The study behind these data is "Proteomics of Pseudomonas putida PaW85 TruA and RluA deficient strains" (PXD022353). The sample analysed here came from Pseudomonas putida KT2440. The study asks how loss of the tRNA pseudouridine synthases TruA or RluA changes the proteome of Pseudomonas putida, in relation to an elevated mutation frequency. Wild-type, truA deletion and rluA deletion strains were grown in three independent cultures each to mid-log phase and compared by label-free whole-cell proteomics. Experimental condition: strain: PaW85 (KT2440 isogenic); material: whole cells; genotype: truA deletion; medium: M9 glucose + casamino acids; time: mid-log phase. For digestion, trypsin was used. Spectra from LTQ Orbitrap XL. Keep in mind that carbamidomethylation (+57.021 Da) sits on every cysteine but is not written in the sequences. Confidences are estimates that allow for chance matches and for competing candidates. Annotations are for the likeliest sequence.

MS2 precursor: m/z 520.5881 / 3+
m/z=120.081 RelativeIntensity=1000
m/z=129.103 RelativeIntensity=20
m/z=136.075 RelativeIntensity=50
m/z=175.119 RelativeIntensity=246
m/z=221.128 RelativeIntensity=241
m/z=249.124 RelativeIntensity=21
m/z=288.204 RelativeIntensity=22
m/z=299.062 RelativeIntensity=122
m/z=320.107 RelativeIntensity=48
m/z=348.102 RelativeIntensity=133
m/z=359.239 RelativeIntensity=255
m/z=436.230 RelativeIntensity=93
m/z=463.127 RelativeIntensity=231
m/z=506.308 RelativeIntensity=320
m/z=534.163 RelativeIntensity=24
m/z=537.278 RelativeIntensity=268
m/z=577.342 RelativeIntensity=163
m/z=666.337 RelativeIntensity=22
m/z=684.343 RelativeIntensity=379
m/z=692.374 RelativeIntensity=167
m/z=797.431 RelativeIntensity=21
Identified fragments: 175.119 y1; 436.230 y3; 537.278 y4; 684.343 y5; 797.431 y6; 249.124 b2; 666.337 y5-18; 221.128 a2; 120.081 Imm-F
Suggested sequence: TFNADDVLFTFNR
Confidence: 0.99
Molecular formula: C71H102N18O22 | Precursor error: +0.6 ppm | Bonds covered: 6 of 12 | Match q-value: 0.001 | Source protein: Dipeptide ABC transporter-periplasmic binding protein (dppA-II, Q88PG6) | Location: 107-119 | Order taken from the database: T1-F2, N3-V7, F11-N12